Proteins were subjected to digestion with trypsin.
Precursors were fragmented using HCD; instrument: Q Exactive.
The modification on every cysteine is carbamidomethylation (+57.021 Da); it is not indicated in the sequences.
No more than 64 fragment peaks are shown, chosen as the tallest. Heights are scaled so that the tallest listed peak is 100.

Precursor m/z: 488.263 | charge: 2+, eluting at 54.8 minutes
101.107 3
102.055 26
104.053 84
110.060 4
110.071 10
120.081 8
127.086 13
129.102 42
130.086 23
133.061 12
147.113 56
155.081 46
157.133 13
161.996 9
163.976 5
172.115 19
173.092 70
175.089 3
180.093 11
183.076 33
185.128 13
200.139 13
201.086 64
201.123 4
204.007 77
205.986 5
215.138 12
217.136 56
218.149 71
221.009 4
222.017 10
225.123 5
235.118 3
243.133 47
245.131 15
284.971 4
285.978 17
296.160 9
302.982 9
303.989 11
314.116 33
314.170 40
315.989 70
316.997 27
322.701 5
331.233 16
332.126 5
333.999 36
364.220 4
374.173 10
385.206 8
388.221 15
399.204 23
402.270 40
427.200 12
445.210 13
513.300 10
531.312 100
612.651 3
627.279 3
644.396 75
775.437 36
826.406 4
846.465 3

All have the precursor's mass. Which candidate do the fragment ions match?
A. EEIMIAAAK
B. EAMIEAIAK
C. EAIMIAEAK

B
b and y ions with a match: 3 for A, 13 for B and 9 for C.

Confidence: 0.99
What each peak is: 147.113 [y1] | 218.149 [y2] | 331.233 [y3] | 402.270 [y4] | 531.312 [y5] | 644.396 [y6] | 322.701 [y6++] | 775.437 [y7] | 388.221 [y7++] | 846.465 [y8] | 201.086 [b2] | 332.126 [b3] | 445.210 [b4] | 129.102 [y1-H2O] | 130.086 [y1-NH3] | 200.139 [y2-H2O] | 201.123 [y2-NH3] | 513.300 [y5-H2O] | 183.076 [b2-H2O] | 314.116 [b3-H2O] | 427.200 [b4-H2O] | 627.279 [b6-H2O] | 102.055 [a1] | 173.092 [a2] | 157.133 [internal AI-CO] | 185.128 [internal AI] | 215.138 [internal IE-CO] | 217.136 [internal MI-CO] | 225.123 [internal IE-H2O] | 243.133 [internal IE] | 245.131 [internal MI] | 296.160 [internal IEA-H2O] | 314.170 [internal IEA] | 374.173 [internal MIE] | 385.206 [internal EAIA] | 101.107 [Imm-K] | 104.053 [Imm-M]